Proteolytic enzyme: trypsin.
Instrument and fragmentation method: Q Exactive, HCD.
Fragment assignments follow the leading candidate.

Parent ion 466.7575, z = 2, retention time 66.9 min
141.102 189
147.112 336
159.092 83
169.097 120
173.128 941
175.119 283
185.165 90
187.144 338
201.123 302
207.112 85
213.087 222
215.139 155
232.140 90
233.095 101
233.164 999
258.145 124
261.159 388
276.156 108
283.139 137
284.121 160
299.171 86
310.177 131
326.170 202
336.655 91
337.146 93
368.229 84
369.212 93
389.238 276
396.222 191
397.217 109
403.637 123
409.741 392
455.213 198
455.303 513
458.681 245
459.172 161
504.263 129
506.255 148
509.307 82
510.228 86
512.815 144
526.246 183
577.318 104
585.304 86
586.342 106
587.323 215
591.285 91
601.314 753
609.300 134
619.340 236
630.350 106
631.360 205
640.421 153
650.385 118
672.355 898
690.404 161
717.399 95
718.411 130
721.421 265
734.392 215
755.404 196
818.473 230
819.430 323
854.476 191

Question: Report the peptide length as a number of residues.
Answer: The peptide is 8 residues long.

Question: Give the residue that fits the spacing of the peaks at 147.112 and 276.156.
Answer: Observed 129.044, residue mass 129.043, matched to glutamate (E).

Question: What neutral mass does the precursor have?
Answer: Using (m/z − 1.00728) × 2, the mass is 931.500 Da.

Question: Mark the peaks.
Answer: y1 147.112; y2 276.156; y3 389.238; y4 504.263; y5 601.314; y6 672.355; y7 819.430; b2 261.159; y2-H2O 258.145; a2 233.164; int APD 284.121; int PDL 326.170; int PDLE 455.213

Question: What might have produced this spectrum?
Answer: LFAPDLEK 99%

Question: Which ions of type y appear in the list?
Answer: y1, y2, y3, y4, y5, y6 and y7.

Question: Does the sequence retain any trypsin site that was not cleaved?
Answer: Zero missed sites.

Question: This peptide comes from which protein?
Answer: Vacuolar protein sorting 13 homolog B (Vps13b, A0A8I5Y7Q0), residues 1345 to 1352; number of other genes with the same peptide: 1.

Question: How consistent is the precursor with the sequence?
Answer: Computed m/z 466.7580, giving -1.1 ppm error.